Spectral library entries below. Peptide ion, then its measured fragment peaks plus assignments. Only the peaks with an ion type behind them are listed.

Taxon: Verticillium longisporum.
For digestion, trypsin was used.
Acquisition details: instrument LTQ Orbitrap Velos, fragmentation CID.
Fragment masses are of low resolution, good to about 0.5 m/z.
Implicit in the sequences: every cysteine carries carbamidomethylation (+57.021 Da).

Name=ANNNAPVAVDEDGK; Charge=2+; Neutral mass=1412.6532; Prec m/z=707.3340
m/z | intensidade | atribuição
300.2 | 3.5 | b3
319.4 | 4.3 | y3
397.3 | 2.5 | b4-NH3
414.1 | 5.4 | b4
448.4 | 4.4 | y4
467.3 | 3.1 | b5-H2O
468.3 | 18.7 | b5-NH3
485.3 | 29.4 | b5
563.3 | 50.5 | y5
614.9 | 5.1 | y12^2+
662.3 | 9.2 | y6
664.4 | 17.8 | b7-NH3
681.2 | 15.3 | b7
682.1 | 2.1 | b7 M+1
733.4 | 30.7 | y7
735.4 | 2.5 | b8-NH3
834.6 | 14.4 | b9-NH3
851.4 | 14.2 | b9
911.6 | 5.0 | y9-H2O
929.5 | 100.0 | y9
930.4 | 2.0 | y9 M+1
966.5 | 4.4 | b10
1000.6 | 13.7 | y10
1114.7 | 5.7 | y11
1193.4 | 2.0 | b12-NH3
Chance of being right: 0.99

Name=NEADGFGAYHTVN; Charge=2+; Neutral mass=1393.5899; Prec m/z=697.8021
m/z | intensidade | atribuição
226.2 | 5.7 | b2-H2O
244.1 | 8.1 | b2
430.1 | 7.6 | b4
616.3 | 11.5 | b6-H2O or y5-NH3
632.1 | 64.8 | b12^2+ or y12-H2O^2+
633.4 | 100.0 | y5
634.5 | 38.8 | y5 M+1
663.5 | 4.0 | a7
673.4 | 4.7 | b7-H2O
688.7 | 20.3 | prec-H2O^2+
761.4 | 21.7 | y7
965.6 | 18.9 | y9
1080.6 | 13.6 | y10
1151.5 | 9.2 | y11
1152.6 | 4.3 | y11 M+1
Chance of being right: 0.99